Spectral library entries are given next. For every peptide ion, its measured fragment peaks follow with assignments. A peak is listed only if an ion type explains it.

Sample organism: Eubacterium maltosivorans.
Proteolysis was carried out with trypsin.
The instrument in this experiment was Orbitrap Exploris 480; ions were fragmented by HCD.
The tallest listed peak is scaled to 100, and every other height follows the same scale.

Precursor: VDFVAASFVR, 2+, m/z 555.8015
120.081,57 Imm-F
175.119,9 y1
187.108,9 a2
215.101,20 b2
219.148,15 internal-FV-CO
247.146,7 internal-FV
362.171,28 b3
377.178,4 internal-AASF
508.287,13 y4
579.324,35 y5
650.362,100 y6
749.430,32 y7
896.497,20 y8
1011.522,16 y9
Estimated confidence: high

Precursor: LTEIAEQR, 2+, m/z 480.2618
102.055,10 Imm-E
175.118,8 y1
187.145,38 a2
197.129,27 b2-H2O
215.139,16 b2
231.098,18 internal-TE
303.177,16 y2
326.172,22 b3-H2O
344.183,10 b3
432.221,10 y3
503.261,54 y4
616.339,59 y5
745.385,100 y6
846.428,55 y7
Estimated confidence: high